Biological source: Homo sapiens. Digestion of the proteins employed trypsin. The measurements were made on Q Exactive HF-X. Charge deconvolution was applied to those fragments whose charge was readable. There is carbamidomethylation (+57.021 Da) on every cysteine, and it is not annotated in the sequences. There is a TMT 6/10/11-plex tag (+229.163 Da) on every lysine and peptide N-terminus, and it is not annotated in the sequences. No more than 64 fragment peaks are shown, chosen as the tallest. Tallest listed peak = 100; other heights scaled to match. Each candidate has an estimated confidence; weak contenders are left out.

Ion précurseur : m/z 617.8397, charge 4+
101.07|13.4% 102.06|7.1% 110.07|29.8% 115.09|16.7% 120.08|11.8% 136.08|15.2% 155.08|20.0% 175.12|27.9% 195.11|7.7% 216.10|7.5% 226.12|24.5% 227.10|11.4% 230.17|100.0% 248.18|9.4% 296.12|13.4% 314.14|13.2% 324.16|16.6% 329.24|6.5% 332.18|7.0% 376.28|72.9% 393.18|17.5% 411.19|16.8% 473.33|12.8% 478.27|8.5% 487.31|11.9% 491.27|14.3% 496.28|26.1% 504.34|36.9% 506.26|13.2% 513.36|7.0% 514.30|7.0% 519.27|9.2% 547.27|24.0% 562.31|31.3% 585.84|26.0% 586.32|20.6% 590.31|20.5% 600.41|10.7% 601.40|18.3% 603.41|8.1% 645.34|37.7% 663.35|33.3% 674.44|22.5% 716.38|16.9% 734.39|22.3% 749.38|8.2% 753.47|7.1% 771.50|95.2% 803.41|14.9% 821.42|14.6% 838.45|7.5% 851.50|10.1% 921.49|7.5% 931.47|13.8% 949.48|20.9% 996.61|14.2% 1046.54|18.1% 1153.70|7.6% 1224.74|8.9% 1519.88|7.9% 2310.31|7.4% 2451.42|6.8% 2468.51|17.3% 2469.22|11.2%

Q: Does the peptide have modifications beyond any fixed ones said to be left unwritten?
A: No reportable modification.

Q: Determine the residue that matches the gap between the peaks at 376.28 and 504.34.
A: Delta = 128.06; match: glutamine (Q) (residue mass 128.06).

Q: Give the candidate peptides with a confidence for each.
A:
1) SSSATASQPPESLPQPGLQK (confidence 0.99)

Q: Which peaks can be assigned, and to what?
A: 101.07 immonium Q; 102.06 immonium E; 155.08 internal PG; 195.11 internal PP; 216.10 internal SQ; 226.12 internal QP; 227.10 internal PE; 230.17 intact tag; 296.12 internal PES-H2O; 314.14 internal PES; 324.16 internal PPE; 376.28 y1; 411.19 internal PPES; 487.31 y2-NH3; 491.27 b3; 504.34 y2; 562.31 b4; 645.34 b5-H2O; 663.35 b5; 674.44 y4; 716.38 b6-H2O; 734.39 b6; 771.50 y5; 803.41 b7-H2O; 821.42 b7; 921.49 a8; 931.47 b8-H2O; 949.48 b8; 996.61 y7; 1046.54 b9; 1519.88 y12